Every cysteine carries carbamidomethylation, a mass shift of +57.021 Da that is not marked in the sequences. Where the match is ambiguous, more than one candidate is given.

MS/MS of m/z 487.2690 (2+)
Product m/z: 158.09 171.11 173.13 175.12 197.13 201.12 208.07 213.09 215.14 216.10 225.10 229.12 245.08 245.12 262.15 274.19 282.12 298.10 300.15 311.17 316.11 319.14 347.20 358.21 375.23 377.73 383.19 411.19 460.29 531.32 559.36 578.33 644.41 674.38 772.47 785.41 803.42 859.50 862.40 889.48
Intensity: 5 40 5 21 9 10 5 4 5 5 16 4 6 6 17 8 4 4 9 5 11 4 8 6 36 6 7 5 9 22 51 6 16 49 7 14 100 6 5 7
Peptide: AVEDAILSR (prob. 99%)
Elemental formula: C41H72N12O15
Backbone bonds with an ion: 6 of 8
Residues whose order the peaks leave open: A1-V2, A5-I6
Assignments: 158.09 (y1-NH3) | 171.11 (b2) | 173.13 (internal-LS-CO) | 175.12 (y1) | 201.12 (internal-LS) | 229.12 (internal-VE) | 245.08 (internal-ED) | 245.12 (y2-NH3) | 262.15 (y2) | 298.10 (internal-EDA-H2O) | 300.15 (b3) | 316.11 (internal-EDA) | 358.21 (y3-NH3) | 375.23 (y3) | 559.36 (y5) | 674.38 (y6) | 785.41 (y7-H2O) | 803.42 (y7)

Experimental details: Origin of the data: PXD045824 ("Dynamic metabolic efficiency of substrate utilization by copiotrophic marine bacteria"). Organisms in this study: Alteromonas macleodii and Ruegeria pomeroyi DSS-3. Sample conditions: strain: DSS-3; material: cells; medium: acetate. Proteins were subjected to digestion with trypsin. Data acquired on Orbitrap Fusion.